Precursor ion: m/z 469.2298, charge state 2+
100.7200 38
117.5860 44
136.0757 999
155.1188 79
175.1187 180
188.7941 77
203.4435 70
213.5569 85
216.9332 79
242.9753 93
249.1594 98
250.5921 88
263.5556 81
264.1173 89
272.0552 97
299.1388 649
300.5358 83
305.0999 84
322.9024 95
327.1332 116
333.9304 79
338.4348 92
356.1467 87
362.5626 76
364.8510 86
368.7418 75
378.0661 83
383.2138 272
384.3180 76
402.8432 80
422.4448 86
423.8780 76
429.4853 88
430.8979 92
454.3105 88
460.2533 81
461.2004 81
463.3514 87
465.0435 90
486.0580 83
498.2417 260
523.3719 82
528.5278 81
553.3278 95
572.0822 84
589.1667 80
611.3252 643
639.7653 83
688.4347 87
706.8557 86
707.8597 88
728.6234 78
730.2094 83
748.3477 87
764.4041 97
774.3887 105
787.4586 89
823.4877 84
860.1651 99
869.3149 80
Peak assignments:
* 136.0757 = imm. Y
* 175.1187 = y1
* 299.1388 = a2
* 327.1332 = b2
* 383.2138 = y3
* 498.2417 = y4
* 611.3252 = y5
* 774.3887 = y6
Proposed sequence: YYLDHAR (0.99)
Mods: none | Molecular formula: C43H60N12O12 | Calculated mass: 936.4454 Da | Intensity explained: 43% | Backbone bonds with an ion: 5 of 6 | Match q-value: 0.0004 | Species: Chlamydomonas reinhardtii | Observed mass: 936.445 Da

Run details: The sample was prepared from Chlamydomonas reinhardtii. Sample details: material: soluble secretome of mating gametes; extract: SDS-PAGE gel slice, tryptic digest. Digestion was done with trypsin. Instrument: Orbitrap Fusion.